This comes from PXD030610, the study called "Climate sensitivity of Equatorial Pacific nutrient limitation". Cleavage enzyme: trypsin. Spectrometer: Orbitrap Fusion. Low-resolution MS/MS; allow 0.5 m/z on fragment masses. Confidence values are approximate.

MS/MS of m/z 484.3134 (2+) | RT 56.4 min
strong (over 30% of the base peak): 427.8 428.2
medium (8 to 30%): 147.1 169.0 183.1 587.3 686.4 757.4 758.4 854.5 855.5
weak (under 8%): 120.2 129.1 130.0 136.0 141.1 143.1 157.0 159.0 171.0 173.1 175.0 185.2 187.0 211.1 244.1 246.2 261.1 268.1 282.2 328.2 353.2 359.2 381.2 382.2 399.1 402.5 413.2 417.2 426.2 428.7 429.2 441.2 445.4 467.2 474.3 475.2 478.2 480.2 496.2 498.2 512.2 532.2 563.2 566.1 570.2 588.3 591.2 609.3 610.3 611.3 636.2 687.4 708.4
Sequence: IPAVLDLVK
Match confidence: 99%
Next best: none close
Elemental formula: C46H82N10O12
Calculated monoisotopic mass: 966.6114 Da
Mass error: +0.9 ppm
Bond coverage: 8 of 8
Observed mass: 966.612 Da
Order not fixed by the main ion series: none
Explained peaks:
y(8)(2+): 427.8
y(7): 757.4
y(8): 854.5
y(6): 686.4
y(7)+i: 758.4
y(1): 147.1
y(5): 587.3
y(8)+i: 855.5
a(2): 183.1
y(6)+i: 687.4
b(6): 609.3
y(1)-17: 130.0
y(3): 359.2
b(2): 211.1
y(1)-18: 129.1
y(5)+i: 588.3
b(4): 381.2
y(2): 246.2
parent-18(2+): 475.2
y(4): 474.3
a(4): 353.2
b(6)+i: 610.3